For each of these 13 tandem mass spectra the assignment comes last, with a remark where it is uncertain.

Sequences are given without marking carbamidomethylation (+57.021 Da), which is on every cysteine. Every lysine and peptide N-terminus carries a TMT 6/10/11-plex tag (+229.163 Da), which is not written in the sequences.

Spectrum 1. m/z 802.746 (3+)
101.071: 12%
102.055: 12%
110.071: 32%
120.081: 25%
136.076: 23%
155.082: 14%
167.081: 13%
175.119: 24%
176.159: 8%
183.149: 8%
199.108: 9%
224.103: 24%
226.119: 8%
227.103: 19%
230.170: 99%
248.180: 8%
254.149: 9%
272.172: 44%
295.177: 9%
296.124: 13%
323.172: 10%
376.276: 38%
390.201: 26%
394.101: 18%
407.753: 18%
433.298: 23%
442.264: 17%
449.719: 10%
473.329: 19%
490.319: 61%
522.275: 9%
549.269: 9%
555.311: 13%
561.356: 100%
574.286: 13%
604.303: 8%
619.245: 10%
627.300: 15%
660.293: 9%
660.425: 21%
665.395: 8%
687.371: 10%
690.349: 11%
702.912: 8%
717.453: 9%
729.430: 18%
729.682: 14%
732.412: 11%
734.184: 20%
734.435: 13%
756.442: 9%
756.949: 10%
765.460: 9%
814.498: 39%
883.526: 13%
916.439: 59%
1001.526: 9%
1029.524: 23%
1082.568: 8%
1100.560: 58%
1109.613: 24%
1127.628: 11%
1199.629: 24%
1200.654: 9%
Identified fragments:
561.356  y4
230.170  whole tag
490.319  y3
916.439  b6
1100.560  b8
814.498  y7
376.276  y1
390.201  b1
1199.629  b9
1109.613  y10-H3PO4
433.298  y2
1029.524  b7
660.425  y5
227.103  int. PE
394.101  int. PES(ph)
407.753  y7^2+
442.264  y8-H3PO4^2+
155.082  int. PG
555.311  y10-H3PO4^2+
883.526  y8-H3PO4
574.286  b3
102.055  immonium E
687.371  b4
717.453  y6
199.108  int. PE-CO
1001.526  a7
254.149  int. PGV
604.303  y10^2+
Sequence: CPSLDNLAVPES(ph)PGVAGGK
Probability correct: 99%
Calculated monoisotopic mass: 2405.2068 Da
Backbone bonds with an ion: 14 of 18
Observed mass: 2405.216 Da

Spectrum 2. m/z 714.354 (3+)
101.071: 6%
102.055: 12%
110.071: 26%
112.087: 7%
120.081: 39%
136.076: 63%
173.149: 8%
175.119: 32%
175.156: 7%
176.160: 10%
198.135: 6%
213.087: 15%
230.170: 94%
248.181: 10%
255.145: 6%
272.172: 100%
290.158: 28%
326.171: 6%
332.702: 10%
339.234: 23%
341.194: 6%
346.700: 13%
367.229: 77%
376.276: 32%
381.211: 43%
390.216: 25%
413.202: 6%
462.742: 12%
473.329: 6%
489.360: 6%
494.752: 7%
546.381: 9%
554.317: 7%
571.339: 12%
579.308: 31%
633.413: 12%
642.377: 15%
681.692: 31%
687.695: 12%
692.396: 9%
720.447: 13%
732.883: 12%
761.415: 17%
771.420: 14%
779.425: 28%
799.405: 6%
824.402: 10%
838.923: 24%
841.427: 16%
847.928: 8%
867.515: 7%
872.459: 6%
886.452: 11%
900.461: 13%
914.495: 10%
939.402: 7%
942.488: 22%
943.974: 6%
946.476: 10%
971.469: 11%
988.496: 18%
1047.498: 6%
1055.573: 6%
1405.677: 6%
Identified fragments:
272.172  y2
230.170  whole tag
367.229  b1
136.076  immonium Y
381.211  b5-H2O^2+
120.081  immonium F
175.119  y1
681.692  parent-H3PO4^3+
579.308  b3
779.425  b5
290.158  b3^2+
110.071  immonium H
390.216  b5^2+
838.923  y15-H3PO4^2+
339.234  a1
942.488  b6
988.496  y9-H3PO4
761.415  b5-H2O
841.427  y8-H3PO4
213.087  int. PD
346.700  b4^2+
732.883  y13-H3PO4^2+
102.055  immonium E
462.742  b6-H2O^2+
886.452  b14-H3PO4^2+
914.495  a6
692.396  b4
494.752  y9-H3PO4^2+
112.087  immonium R-NH3
939.402  y8
554.317  y5-H3PO4
341.194  y3-H3PO4
326.171  int. PDI
255.145  y2-NH3
1055.573  b7
413.202  int. PDIS
Sequence: HPDISYIFGTEGRS(ph)PR
Probability correct: 99%
Calculated monoisotopic mass: 2140.0306 Da
Backbone bonds with an ion: 9 of 15
Observed mass: 2140.040 Da

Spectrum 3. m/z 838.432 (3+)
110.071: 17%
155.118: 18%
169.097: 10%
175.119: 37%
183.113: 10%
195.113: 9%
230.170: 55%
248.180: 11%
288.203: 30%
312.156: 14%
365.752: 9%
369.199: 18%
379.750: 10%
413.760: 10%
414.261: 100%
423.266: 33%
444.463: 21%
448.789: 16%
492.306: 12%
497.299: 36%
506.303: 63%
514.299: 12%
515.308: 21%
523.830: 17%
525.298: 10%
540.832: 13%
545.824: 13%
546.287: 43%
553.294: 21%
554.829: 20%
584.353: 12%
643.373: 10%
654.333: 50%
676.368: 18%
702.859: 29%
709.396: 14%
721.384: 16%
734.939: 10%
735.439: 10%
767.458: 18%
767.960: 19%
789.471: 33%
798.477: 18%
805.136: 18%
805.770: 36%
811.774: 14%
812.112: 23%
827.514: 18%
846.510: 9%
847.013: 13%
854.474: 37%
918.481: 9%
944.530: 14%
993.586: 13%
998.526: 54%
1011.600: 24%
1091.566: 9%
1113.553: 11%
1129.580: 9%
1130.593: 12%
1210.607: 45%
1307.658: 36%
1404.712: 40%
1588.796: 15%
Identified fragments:
414.261  b4-H3PO4^2+
506.303  b6-H3PO4^2+
230.170  whole tag
998.526  y10
654.333  y13^2+
1210.607  y12
546.287  b6-H2O^2+
1404.712  y14
854.474  y8
175.119  y1
1307.658  y13
805.770  parent-H3PO4^3+
288.203  y2
702.859  y14^2+
1011.600  b6-H3PO4
554.829  b7-H3PO4^2+
827.514  b4-H3PO4
1588.796  y16
709.396  b10-H3PO4^2+
514.299  y4
1113.553  y11
169.097  int. PA
379.750  b3^2+
1091.566  b6-H2O
195.113  int. PP
Sequence: GNKS(ph)PSPPPDGSPAATPEIR
Probability correct: 98%
Calculated monoisotopic mass: 2512.2729 Da
Backbone bonds with an ion: 11 of 19
Observed mass: 2512.274 Da

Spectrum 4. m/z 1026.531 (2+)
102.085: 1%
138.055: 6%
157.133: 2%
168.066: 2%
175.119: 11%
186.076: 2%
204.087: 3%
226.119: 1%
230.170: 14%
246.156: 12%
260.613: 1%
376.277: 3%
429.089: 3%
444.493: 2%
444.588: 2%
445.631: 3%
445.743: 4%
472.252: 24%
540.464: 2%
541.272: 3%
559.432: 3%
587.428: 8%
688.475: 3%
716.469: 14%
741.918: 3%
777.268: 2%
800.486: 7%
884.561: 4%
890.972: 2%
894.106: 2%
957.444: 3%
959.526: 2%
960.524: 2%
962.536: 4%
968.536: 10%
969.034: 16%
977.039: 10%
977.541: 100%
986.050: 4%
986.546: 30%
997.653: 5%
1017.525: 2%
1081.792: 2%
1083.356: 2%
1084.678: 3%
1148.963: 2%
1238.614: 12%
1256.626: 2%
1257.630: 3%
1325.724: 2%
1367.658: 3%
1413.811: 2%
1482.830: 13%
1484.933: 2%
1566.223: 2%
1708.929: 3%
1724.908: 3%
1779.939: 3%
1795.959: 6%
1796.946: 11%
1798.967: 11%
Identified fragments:
977.541  parent-H3PO4^2+
472.252  y4
716.469  b2
230.170  whole tag
1482.830  b10-H3PO4
1238.614  y12-H3PO4
246.156  y2
175.119  y1
587.428  b1
997.653  b5
884.561  b4
559.432  a1
957.444  y9-H3PO4
688.475  a2
741.918  b10-H3PO4^2+
541.272  y5-H3PO4
1367.658  y13-H3PO4
1708.929  b12-H3PO4
1084.678  b6
1017.525  parent-H2O^2+
1413.811  b9
Sequence: KEPAISSQNS(ph)PEAR
Probability correct: 99%
Calculated monoisotopic mass: 2051.0454 Da
Backbone bonds with an ion: 9 of 13
Observed mass: 2051.047 Da

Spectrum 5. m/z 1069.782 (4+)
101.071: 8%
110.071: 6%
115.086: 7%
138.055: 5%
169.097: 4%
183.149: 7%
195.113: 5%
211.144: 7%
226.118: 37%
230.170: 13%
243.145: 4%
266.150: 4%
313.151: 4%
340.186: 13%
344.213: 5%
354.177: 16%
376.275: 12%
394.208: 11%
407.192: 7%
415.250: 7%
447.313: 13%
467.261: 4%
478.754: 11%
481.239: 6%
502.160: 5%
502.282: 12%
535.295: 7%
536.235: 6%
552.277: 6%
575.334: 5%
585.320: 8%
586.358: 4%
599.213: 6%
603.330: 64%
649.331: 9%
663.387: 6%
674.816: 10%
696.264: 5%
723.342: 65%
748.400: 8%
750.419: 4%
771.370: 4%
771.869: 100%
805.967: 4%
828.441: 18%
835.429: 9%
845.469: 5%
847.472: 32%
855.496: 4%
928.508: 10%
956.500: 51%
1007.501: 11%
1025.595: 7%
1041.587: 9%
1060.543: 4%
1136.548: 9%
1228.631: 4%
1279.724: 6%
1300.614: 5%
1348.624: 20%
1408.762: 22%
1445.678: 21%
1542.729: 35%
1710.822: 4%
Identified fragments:
771.869  y12^2+
723.342  y11^2+
603.330  b4
956.500  b7
226.118  int. PQ
1542.729  y12
847.472  y6
1408.762  b11
1445.678  y11
1348.624  y10
828.441  b6
354.177  int. PQQ
230.170  whole tag
340.186  int. PLE
447.313  y2
376.275  y1
502.282  b3
394.208  int. PQPA
1007.501  y7
928.508  a7
674.816  y10^2+
1136.548  y8
101.071  immonium Q
585.320  b4-H2O
211.144  int. LP
183.149  int. LP-CO
415.250  b2
407.192  int. PPPD
1279.724  b10
663.387  y4
536.235  int. PPPDE
599.213  int. PPDEC
344.213  b1
575.334  a4
195.113  int. PP
696.264  int. PPPDEC
502.160  int. PDEC
467.261  int. PQQL
313.151  int. SPQ
169.097  int. PA
750.419  y5
1710.822  y14
266.150  int. PAP
Sequence: NASTPQQLPLEPVS(ph)PTGQVSPQPAPPPDECPSSEAK
Probability correct: 50%
Alternative assignments: NASTPQQLPLEPVSPTGQVS(ph)PQPAPPPDECPSSEAK [45%]
The peaks do not settle the modification site.
Observed mass: 4275.099 Da

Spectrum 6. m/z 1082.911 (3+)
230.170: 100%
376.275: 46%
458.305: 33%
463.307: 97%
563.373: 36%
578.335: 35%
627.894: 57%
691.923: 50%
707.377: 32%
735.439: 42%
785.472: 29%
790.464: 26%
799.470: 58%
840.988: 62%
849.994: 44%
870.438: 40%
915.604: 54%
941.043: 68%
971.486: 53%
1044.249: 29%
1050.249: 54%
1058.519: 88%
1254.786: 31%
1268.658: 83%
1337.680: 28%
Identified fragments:
230.170  whole tag
463.307  y2
1058.519  y7
1268.658  y9
941.043  b13-H3PO4^2+
840.988  b11-H2O^2+
799.470  b10^2+
627.894  b7^2+
1050.249  parent-H3PO4^3+
915.604  b4
971.486  y6
691.923  b8^2+
376.275  y1
849.994  b11^2+
735.439  b9^2+
870.438  y5
563.373  b6^2+
578.335  y3
458.305  b4^2+
707.377  y4
1254.786  b7
1337.680  y10-H3PO4
790.464  b10-H2O^2+
Sequence: SLKQPLEQSQTIS(ph)PLSTYEDSK
Probability correct: 95%
Calculated monoisotopic mass: 3245.7041 Da
Backbone bonds with an ion: 15 of 21
Observed mass: 3245.711 Da

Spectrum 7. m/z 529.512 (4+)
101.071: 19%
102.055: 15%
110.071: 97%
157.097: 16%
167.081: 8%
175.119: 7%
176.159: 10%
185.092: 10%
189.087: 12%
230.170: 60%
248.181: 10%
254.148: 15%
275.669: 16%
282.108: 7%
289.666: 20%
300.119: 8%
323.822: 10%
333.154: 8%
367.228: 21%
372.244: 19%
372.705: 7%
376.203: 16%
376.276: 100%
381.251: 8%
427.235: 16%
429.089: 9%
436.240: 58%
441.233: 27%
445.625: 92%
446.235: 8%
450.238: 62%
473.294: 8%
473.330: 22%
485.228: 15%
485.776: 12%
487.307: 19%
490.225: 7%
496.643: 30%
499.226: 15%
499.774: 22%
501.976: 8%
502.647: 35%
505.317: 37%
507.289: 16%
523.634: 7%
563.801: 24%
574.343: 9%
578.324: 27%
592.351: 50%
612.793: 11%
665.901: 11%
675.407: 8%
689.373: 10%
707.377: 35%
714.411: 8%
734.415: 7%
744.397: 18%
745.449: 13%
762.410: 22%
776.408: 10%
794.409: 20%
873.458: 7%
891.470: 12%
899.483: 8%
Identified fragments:
376.276  y1
110.071  immonium H
450.238  b7-H3PO4^2+
230.170  whole tag
592.351  y3
505.317  y2
707.377  y4
578.324  b4-H3PO4
563.801  b9-H3PO4^2+
762.410  b6-H3PO4
499.774  b8-H3PO4^2+
367.228  b1
289.666  b4-H3PO4^2+
794.409  y5
487.307  y2-H2O
101.071  immonium Q
157.097  int. PS-CO
507.289  b3-H3PO4
254.148  b3-H3PO4^2+
499.226  b7^2+
102.055  immonium E
891.470  y6
612.793  b9^2+
185.092  int. PS
689.373  y4-H2O
574.343  y3-H2O
446.235  y6^2+
300.119  int. PSD
333.154  b7^3+
167.081  int. PS-H2O
490.225  b7-H2O^2+
282.108  int. PSD-H2O
873.458  y6-H2O
Sequence: HAS(ph)APSHVQPSDSEK
Probability correct: 99%
Calculated monoisotopic mass: 2114.0199 Da
Backbone bonds with an ion: 8 of 14
Observed mass: 2114.019 Da

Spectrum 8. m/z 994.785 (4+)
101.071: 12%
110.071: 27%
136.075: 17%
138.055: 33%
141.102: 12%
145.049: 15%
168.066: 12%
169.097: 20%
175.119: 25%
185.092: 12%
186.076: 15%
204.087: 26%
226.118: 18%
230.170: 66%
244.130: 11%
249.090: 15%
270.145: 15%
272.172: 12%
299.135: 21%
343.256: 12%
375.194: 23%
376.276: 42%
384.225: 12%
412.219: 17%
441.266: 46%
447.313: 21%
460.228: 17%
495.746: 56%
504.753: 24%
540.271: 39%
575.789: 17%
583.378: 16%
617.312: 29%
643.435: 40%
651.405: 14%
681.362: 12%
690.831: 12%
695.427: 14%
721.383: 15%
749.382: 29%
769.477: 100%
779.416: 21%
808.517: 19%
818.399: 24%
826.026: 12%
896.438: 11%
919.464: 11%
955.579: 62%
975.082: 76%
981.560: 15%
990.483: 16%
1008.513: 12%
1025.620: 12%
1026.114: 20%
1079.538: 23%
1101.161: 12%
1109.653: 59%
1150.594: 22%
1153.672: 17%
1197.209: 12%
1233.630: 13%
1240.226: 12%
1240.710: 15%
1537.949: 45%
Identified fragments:
769.477  y10^2+
975.082  y14^2+
230.170  whole tag
955.579  y7
1109.653  y17^2+
441.266  b3-H3PO4
1537.949  y10
376.276  y1
643.435  y4
749.382  b5
818.399  b6-H2O
1079.538  b9
447.313  y2
299.135  int. PSN
169.097  int. PA
226.118  int. PQ
412.219  int. PSNI
990.483  b8-H2O
583.378  int. PQK
270.145  int. PAT
981.560  b9-H3PO4
249.090  int. TM(ox)
721.383  a5
651.405  b5-H3PO4
141.102  int. PA-CO
826.026  y11^2+
185.092  int. SP
101.071  immonium Q
244.130  int. TAA
Sequence: AAS(ph)PLSTAAATM(ox)VSSSPATPSNIPQKPSQPVAK
Probability correct: 90%
Calculated monoisotopic mass: 3975.0997 Da
Backbone bonds with an ion: 10 of 32
Observed mass: 3975.111 Da

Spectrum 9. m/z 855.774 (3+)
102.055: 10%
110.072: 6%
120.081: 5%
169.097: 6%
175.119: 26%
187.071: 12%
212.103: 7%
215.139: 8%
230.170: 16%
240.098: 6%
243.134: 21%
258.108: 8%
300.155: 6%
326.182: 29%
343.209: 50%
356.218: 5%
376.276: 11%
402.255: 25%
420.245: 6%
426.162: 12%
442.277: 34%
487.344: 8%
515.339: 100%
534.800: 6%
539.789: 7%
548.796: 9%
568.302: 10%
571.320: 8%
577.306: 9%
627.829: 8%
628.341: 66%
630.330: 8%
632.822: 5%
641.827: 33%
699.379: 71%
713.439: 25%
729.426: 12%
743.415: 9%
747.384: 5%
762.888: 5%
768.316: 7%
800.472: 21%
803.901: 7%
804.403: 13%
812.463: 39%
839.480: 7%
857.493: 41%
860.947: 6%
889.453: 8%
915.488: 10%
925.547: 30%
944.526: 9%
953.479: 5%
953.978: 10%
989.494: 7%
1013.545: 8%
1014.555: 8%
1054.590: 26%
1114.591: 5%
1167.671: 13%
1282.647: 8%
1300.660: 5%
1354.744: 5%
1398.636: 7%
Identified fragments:
515.339  b3
699.379  y7
628.341  y6
343.209  y3
857.493  b7
812.463  y8
442.277  y4
925.547  y9
326.182  y3-NH3
1054.590  y10
175.119  y1
713.439  b5
402.255  b2
800.472  b6
243.134  int. EL
230.170  whole tag
1167.671  y11
187.071  int. GE
102.055  immonium E
944.526  b8
1014.555  b9-H3PO4 isotope
215.139  int. EL-CO
258.108  int. AGE
571.320  y5
1013.545  b9-H3PO4
487.344  a3
839.480  b7-H2O
1398.636  b12
169.097  int. PA
240.098  int. AGE-H2O
300.155  int. GEL
356.218  int. LEL
1300.660  b12-H3PO4
1114.591  b10-H3PO4
Sequence: TALPTSGSS(ph)TGELELLAGEVPAR
Probability correct: 95%
Calculated monoisotopic mass: 2564.2938 Da
Backbone bonds with an ion: 16 of 22
Observed mass: 2564.300 Da

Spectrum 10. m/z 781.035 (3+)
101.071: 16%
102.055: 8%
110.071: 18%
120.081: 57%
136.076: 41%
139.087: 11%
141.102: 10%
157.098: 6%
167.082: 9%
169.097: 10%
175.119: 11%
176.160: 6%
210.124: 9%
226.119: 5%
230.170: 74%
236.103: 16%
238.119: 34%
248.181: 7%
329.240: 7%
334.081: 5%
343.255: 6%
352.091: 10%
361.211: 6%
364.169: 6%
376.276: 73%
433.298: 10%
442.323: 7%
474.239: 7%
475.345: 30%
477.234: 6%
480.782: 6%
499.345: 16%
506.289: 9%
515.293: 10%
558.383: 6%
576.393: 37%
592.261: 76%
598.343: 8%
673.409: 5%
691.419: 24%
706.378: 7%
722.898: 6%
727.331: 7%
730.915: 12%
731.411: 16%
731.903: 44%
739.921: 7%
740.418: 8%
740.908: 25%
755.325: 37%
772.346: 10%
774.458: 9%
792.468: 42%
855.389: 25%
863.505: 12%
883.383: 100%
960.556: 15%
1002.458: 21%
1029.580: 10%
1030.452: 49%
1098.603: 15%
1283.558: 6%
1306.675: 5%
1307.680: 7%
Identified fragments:
883.383  b5
592.261  b3
230.170  whole tag
376.276  y1
120.081  immonium F
1030.452  b6
792.468  y5
136.076  immonium Y
755.325  b4
576.393  y3
475.345  y2
855.389  a5
691.419  y4
1002.458  a6
101.071  immonium Q
960.556  y7
863.505  y6
515.293  y8-H3PO4^2+
1029.580  y8-H3PO4
169.097  int. PA
141.102  int. PA-CO
352.091  int. PSS(ph)
774.458  y5-H2O
727.331  a4
1283.558  b9-H3PO4
477.234  b2
480.782  y7^2+
558.383  y3-H2O
673.409  y4-H2O
334.081  int. PSS(ph)-H2O
Sequence: SCDYQFPSS(ph)PATDTVK
Probability correct: 95%
Calculated monoisotopic mass: 2340.0751 Da
Backbone bonds with an ion: 12 of 15
Observed mass: 2340.083 Da

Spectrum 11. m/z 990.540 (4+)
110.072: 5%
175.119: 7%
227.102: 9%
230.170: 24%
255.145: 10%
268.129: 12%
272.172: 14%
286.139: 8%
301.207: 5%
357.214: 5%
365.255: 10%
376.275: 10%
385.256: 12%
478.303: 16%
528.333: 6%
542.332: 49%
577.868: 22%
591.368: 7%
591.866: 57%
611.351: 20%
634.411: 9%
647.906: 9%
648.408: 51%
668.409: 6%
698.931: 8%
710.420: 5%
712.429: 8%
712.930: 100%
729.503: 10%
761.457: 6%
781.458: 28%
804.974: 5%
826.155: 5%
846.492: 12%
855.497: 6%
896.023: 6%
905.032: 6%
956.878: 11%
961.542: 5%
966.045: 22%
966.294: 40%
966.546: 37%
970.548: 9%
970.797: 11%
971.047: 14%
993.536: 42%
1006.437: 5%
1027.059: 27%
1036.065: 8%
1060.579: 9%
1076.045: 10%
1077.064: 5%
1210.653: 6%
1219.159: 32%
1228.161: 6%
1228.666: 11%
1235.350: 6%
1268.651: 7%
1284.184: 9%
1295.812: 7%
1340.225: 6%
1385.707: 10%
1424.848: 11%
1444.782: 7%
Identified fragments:
712.930  b9^2+
591.866  b7^2+
648.408  b8^2+
542.332  b6^2+
993.536  y9
966.294  parent-H3PO4^4+ isotope
966.546  parent-H3PO4^4+ 2nd isotope
1219.159  y23-H3PO4^2+
781.458  y7
1027.059  y19-H3PO4^2+
230.170  whole tag
966.045  parent-H3PO4^4+
611.351  y5
478.303  b5^2+
272.172  y2
385.256  y3
846.492  b12-H2O^2+
268.129  int. PST-H2O
1424.848  b9
1076.045  y19^2+
255.145  y2-NH3
729.503  b3
1385.707  y13-H3PO4
365.255  b3^2+
227.102  int. PE
286.139  int. PST
1295.812  b8
175.119  y1
1340.225  y25-H3PO4^2+
855.497  b12^2+
905.032  b13^2+
761.457  b10^2+
896.023  b13-H2O^2+
668.409  int. PSTLLR
804.974  b11^2+
301.207  b1
826.155  b19^3+
710.420  y6
Sequence: AAKPEQVLEPSTVPSTLLRPPES(ph)PDAVPEIPR
Probability correct: 95%
Calculated monoisotopic mass: 3958.1222 Da
Backbone bonds with an ion: 19 of 31
Observed mass: 3958.131 Da

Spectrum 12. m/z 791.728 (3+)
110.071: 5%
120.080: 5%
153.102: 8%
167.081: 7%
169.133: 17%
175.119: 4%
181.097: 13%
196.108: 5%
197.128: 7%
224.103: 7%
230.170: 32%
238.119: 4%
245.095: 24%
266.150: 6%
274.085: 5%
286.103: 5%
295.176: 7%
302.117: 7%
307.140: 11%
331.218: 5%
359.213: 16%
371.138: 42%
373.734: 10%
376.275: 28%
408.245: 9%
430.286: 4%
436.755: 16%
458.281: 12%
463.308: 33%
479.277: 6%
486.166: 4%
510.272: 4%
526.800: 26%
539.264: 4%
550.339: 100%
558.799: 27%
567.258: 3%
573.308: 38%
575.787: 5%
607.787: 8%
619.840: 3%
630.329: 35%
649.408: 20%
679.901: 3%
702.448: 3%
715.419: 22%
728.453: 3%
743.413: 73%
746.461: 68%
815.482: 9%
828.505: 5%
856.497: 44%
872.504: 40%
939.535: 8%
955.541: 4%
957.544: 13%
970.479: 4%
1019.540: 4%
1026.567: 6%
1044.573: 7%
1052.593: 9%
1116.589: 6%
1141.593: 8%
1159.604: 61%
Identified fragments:
550.339  y3
743.413  b5
746.461  y5
1159.604  b9
856.497  b6
872.504  y7-H3PO4
573.308  b3
630.329  b4
463.308  y2
230.170  whole tag
376.275  y1
558.799  y9-H3PO4^2+
245.095  int. PM(ox)
715.419  a5
649.408  y4
169.133  int. PV-CO
359.213  b1
436.755  y7-H3PO4^2+
957.544  b7
458.281  b2
373.734  y5^2+
408.245  y6-H3PO4^2+
815.482  y6-H3PO4
1141.593  b9-H2O
607.787  y9^2+
939.535  b7-H2O
302.117  int. PM(ox)G
197.128  int. PV
1044.573  b8
1116.589  y9-H3PO4
1026.567  b8-H2O
575.787  y9-CH4SO^2+
331.218  a1
828.505  a6
970.479  y7
430.286  a2
1019.540  y8-H3PO4
510.272  y8-H3PO4^2+
728.453  y5-H2O
Sequence: EVDGLLTSDPM(ox)GS(ph)PVSSK
Probability correct: 99%
Calculated monoisotopic mass: 2372.1588 Da
Backbone bonds with an ion: 15 of 17
Observed mass: 2372.162 Da

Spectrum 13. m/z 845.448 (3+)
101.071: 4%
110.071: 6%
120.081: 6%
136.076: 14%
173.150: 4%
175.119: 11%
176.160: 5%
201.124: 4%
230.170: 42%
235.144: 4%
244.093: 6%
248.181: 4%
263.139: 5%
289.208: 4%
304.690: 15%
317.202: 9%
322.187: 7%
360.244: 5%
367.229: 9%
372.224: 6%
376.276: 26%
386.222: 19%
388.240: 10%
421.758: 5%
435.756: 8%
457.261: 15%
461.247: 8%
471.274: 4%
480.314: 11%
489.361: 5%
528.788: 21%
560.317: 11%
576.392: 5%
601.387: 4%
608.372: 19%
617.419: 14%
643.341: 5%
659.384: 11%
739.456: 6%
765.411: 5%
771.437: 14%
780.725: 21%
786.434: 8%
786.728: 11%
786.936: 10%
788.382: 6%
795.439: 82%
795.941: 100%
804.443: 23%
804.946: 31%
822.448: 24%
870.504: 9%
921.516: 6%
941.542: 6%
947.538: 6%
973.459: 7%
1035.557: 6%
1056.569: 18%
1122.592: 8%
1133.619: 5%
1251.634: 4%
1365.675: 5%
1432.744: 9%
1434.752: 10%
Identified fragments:
230.170  whole tag
822.448  y7
804.443  y7-H2O
528.788  b7^2+
386.222  b4^2+
608.372  b3
1056.569  b7
304.690  b3^2+
771.437  b4
136.076  immonium Y
175.119  y1
480.314  b2
659.384  y6
560.317  y5
870.504  b5
367.229  b1
461.247  y4
1122.592  y10
435.756  b5^2+
1035.557  y9
110.071  immonium H
921.516  y8
941.542  b6
1365.675  y12
101.071  immonium Q
1251.634  y11
471.274  b6^2+
Sequence: HLQYVADINESNVYVVTQGR
Probability correct: 99%
Calculated monoisotopic mass: 2533.3128 Da
Backbone bonds with an ion: 17 of 19
Observed mass: 2533.322 Da

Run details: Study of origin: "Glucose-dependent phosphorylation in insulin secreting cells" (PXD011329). Sample origin: Rattus norvegicus. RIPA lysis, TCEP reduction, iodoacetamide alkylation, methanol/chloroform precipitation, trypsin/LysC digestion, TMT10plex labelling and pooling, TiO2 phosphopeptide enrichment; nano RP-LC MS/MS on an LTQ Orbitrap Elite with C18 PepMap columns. Digestion protease: trypsin. The mass spectrometer used for acquisition was LTQ Orbitrap Elite.